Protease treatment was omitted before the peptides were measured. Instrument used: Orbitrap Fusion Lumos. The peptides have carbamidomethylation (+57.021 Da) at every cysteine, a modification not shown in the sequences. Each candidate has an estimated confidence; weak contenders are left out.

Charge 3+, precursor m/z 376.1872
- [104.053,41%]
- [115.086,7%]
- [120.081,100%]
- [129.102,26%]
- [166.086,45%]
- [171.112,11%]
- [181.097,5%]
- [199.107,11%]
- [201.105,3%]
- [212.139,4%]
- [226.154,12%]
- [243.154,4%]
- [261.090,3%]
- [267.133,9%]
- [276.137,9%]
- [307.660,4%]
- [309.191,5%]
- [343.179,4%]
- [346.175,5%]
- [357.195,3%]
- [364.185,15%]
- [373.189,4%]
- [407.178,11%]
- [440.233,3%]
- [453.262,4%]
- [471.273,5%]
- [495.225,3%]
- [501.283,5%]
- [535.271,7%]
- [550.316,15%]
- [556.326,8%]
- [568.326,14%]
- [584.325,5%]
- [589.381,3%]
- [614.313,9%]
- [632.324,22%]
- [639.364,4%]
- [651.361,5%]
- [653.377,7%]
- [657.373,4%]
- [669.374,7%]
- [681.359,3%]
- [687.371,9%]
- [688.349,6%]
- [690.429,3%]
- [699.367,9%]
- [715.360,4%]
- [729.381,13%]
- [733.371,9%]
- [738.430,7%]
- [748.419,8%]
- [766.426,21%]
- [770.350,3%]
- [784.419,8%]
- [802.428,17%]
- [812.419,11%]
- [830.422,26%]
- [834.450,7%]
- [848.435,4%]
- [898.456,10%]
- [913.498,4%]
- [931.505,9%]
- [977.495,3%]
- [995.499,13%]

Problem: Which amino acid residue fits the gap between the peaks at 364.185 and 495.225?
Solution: The observed gap, 131.040, agrees with the residue mass of methionine (M), 131.040.

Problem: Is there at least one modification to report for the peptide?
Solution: Yes. To report: oxidation on M4.

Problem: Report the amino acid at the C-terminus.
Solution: Phenylalanine, i.e. F.

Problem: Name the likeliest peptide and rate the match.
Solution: MPKM[Oxidation]KMPTF
Probability correct: 98%
Alternatives: -

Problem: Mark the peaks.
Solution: Imm-M 104.053; Imm-F 120.081; y_1 166.086; int. PT-CO 171.112; int. PT-H2O 181.097; int. PT 199.107; a_2 201.105; int. PK 226.154; y_2 267.133; int. KM[Oxidation] 276.137; b_5-H2O^2 307.660; y_3-H2O 346.175; b_3 357.195; y_3 364.185; int. PKM[Oxidation] 373.189; int. M[Oxidation]KM 407.178; b_4-CH4SO 440.233; y_4 495.225; int. PKM[Oxidation]K 501.283; int. KM[Oxidation]KM 535.271; b_5-CH4SO 568.326; b_5-H2O 614.313; b_5 632.324; b_6-CH4SO 699.367; int. PKM[Oxidation]KMP 729.381; y_6 770.350; y_7-CH4SO 834.450; y_7 898.456; y_8-CH4SO 931.505; y_8-H2O 977.495; y_8 995.499